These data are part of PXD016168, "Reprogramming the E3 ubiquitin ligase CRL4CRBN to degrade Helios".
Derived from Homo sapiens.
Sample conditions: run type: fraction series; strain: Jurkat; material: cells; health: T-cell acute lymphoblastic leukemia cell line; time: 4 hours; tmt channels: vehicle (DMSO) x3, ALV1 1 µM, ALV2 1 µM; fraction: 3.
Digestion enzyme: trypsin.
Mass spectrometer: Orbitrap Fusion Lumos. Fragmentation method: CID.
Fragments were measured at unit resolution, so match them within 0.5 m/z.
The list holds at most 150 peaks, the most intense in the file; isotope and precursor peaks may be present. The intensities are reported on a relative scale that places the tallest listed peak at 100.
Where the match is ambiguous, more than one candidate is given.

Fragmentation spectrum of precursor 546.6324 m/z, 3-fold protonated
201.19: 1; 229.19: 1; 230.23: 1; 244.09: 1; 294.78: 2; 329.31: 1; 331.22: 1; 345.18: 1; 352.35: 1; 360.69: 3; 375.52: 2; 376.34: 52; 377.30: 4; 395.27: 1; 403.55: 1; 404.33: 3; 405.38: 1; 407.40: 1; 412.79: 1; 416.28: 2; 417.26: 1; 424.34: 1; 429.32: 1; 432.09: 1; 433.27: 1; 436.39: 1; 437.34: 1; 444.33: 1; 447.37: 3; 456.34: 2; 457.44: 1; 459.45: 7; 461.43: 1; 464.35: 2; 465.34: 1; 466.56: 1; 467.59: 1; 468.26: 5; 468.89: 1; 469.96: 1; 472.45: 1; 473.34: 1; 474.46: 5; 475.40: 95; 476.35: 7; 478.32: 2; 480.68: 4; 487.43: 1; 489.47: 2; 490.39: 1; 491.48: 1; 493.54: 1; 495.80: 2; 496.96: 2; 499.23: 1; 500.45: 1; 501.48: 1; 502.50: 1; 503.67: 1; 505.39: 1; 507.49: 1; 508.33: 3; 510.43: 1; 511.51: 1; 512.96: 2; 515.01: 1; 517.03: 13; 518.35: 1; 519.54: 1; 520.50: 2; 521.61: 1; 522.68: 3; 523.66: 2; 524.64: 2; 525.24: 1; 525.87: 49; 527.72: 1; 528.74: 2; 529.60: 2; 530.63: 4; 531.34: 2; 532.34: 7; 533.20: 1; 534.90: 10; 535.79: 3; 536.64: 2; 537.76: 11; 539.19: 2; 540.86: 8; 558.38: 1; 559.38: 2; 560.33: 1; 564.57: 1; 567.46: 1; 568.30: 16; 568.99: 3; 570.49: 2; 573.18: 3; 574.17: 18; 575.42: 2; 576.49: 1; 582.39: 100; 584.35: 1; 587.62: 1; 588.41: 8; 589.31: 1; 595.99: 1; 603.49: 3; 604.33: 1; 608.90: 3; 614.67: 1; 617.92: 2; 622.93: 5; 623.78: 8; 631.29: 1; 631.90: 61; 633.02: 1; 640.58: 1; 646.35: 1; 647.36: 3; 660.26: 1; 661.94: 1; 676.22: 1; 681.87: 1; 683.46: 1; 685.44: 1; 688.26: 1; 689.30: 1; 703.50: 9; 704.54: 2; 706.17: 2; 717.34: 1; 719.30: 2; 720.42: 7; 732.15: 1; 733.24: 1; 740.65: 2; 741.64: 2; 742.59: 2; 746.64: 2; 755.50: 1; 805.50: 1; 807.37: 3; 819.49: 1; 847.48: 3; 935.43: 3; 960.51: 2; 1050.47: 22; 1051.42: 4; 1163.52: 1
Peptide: [TMT6plex]-VDEM[Oxidation]SQDIVK[TMT6plex], 99%
Modified residues: a TMT 6/10/11-plex tag on the N-terminus, oxidation on M4 and a TMT 6/10/11-plex tag on K10
Molecular formula: C64[13C]8H122N14[15N]2O24S
Monoisotopic mass: 1636.8748 Da
Error: +0.4 ppm
Bonds covered: 6 of 9
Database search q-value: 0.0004
From protein: Eukaryotic translation initiation factor 3 subunit H (EIF3H, O15372)
Species: Homo sapiens
Neutral mass: 1636.875 Da
Ion assignments:
- y1, 376.34
- y2, 475.40
- y3, 588.41
- y3^2, 294.78
- y4, 703.50
- b4, 720.42
- b5, 807.37
- b5^2, 404.33
- b6, 935.43
- b6^2, 468.26
- b7, 1050.47
- b7^2, 525.87
- b8^2, 582.39
- b9^2, 631.90
- b7-H2O^2, 517.03
- b9-H2O^2, 622.93
- y1+i, 377.30
- y2+i, 476.35
- y3+i, 589.31
- y4+i, 704.54
- b7+i, 1051.42